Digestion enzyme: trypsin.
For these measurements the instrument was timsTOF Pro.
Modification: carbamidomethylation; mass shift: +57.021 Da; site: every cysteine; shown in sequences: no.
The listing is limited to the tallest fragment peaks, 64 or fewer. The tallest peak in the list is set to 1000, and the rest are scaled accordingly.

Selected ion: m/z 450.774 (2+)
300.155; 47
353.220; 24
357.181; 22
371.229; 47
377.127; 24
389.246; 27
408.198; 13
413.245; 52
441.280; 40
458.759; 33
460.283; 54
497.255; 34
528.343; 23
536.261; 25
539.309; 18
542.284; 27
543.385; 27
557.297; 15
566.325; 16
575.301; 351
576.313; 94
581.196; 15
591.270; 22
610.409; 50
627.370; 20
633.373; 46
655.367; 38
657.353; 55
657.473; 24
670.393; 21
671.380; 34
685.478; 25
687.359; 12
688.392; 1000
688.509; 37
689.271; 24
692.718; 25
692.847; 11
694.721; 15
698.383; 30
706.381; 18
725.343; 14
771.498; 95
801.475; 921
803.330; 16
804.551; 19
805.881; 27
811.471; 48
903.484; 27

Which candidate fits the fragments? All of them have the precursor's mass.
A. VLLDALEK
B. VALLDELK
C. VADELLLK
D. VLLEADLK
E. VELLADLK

The peptide is VLLDALEK (A). Series b and y, matched ions: 5 for A, 2 for B, 1 for C, 3 for D and 1 for E.

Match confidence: very strong, 99%
Assignments: 688.392: y6; 801.475: y7; 575.301: y5; 460.283: y4; 413.245: int. LLDA; 371.229: y3-H2O; 300.155: int. LDA; 441.280: b4; 389.246: y3; 670.393: y6-H2O; 557.297: y5-H2O